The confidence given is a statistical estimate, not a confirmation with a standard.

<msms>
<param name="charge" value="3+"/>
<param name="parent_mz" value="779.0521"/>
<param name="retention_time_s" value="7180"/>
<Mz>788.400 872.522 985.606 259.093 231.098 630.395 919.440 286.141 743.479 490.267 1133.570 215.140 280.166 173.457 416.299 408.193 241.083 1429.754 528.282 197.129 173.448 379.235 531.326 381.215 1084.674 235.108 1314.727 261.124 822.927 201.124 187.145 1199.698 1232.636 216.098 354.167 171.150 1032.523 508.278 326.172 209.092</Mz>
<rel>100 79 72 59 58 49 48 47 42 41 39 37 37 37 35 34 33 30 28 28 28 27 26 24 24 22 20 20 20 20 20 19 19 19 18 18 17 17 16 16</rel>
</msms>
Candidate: EELGDFSQDDDVIEIVDRLK - 99%
Molecular formula: C100H159N25O39; Theoretical neutral mass: 2334.1227 Da
Explained peaks: [(416.299, "y3"), (531.326, "y4"), (630.395, "y5"), (743.479, "y6"), (872.522, "y7"), (985.606, "y8"), (1084.674, "y9"), (1199.698, "y10"), (1314.727, "y11"), (1429.754, "y12"), (822.927, "y14 2+"), (259.093, "b2"), (241.083, "b2-H2O"), (354.167, "b3-H2O"), (231.098, "a2"), (216.098, "int(SQ)"), (235.108, "int(FS)"), (286.141, "int(LGD)")]
Probable second peptide in the scan: EPVVTIMPYFFSK (2+, m/z 779.40): b3 326.172, y3 381.215, y4 528.282, y6 788.400, y7 919.440, y8 1032.523, y9 1133.570, y10 1232.636

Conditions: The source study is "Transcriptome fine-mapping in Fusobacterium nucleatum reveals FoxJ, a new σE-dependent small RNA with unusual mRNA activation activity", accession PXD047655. The sample analysed here came from Fusobacterium nucleatum subsp. nucleatum ATCC 23726. Conditions of this sample: strain: ATCC 23726; material: cells; genome: NZ_CP028109.1. Digestion of the proteins employed trypsin. Fragmentation by HCD; spectra measured on Orbitrap Fusion.